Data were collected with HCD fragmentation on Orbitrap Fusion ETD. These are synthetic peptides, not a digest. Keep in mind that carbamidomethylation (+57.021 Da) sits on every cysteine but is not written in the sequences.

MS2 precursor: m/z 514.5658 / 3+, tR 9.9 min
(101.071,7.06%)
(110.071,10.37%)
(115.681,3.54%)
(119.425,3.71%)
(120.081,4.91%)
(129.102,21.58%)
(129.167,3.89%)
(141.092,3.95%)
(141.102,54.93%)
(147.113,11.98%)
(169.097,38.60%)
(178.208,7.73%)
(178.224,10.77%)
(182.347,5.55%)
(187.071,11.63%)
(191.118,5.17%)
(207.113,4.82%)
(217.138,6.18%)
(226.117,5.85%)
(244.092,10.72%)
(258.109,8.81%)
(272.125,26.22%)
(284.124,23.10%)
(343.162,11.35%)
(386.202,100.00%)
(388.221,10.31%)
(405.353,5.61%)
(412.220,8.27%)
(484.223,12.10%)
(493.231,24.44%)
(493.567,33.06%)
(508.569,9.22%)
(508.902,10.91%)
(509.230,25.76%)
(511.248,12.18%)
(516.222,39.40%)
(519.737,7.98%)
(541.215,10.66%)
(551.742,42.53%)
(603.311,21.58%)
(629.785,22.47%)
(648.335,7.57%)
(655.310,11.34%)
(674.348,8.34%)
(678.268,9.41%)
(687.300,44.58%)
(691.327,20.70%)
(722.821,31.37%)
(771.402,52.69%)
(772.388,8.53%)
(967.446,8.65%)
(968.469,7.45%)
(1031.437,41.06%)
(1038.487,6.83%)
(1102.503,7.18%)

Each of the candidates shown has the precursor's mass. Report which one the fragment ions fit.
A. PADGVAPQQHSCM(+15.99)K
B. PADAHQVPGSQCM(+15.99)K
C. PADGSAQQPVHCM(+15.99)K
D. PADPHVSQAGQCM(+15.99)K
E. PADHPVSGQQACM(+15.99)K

Best fit: A
How many b and y ions match? 12 for A, 6 for B, 6 for C, 6 for D and 7 for E.

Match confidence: 0.99
Peak identities: 101.071 = imm(Q) | 110.071 = imm(H) | 129.102 = y1-H2O | 141.102 = a2 | 147.113 = y1 | 169.097 = b2 | 187.071 = AD internal | 226.117 = PQ internal | 244.092 = ADG internal | 272.125 = DGV internal | 284.124 = b3 | 343.162 = ADGV internal | 484.223 = y8-CH4SO^2 | 493.231 = p-CH4SO^3 | 493.567 = p-CH4SO^3 M+1 | 508.569 = p-H2O^3 | 508.902 = p-H2O^3 M+1 | 511.248 = b6 | 516.222 = y8^2 | 519.737 = y9-CH4SO^2 | 541.215 = y4 | 551.742 = y9^2 | 629.785 = y11^2 | 655.310 = y12-CH4SO^2 | 678.268 = y5 | 687.300 = y12^2 | 722.821 = y13^2 | 967.446 = y8-CH4SO | 1031.437 = y8 | 1038.487 = y9-CH4SO